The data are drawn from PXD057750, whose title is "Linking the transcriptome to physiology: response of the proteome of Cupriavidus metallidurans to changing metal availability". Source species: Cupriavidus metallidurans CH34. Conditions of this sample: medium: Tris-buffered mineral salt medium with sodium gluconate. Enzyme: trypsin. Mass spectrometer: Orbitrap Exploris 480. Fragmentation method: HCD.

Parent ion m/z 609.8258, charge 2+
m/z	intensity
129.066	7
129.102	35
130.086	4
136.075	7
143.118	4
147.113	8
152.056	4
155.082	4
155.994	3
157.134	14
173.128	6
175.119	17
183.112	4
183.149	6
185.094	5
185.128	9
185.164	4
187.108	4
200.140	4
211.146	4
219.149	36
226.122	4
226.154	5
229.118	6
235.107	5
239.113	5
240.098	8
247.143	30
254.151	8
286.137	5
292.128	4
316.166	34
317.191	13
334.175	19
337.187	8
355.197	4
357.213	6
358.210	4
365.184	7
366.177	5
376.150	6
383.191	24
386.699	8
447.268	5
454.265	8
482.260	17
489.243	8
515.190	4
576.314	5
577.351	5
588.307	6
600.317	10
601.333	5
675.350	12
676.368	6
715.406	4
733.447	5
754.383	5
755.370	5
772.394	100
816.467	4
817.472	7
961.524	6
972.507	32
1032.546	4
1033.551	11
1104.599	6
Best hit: VFSLPSVGDAAR (near certain)
Molecular formula: C54H87N15O17 | Calculated monoisotopic mass: 1217.6404 Da | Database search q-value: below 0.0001 | Source protein: Competence-damage protein (Rmet_2064, Q1LLN3) | Organism: Cupriavidus metallidurans | Neutral mass: 1217.637 Da
Fragment matches: {"y1": 175.119, "internal-SV": 187.108, "a2": 219.149, "internal-FS": 235.107, "b2": 247.143, "b3-H2O": 316.166, "y3": 317.191, "b3": 334.175, "y8 2+": 386.699, "y5": 489.243, "y6": 588.307, "y7": 675.350, "y8-H2O": 754.383, "y8-NH3": 755.370, "y8": 772.394, "y10": 972.507}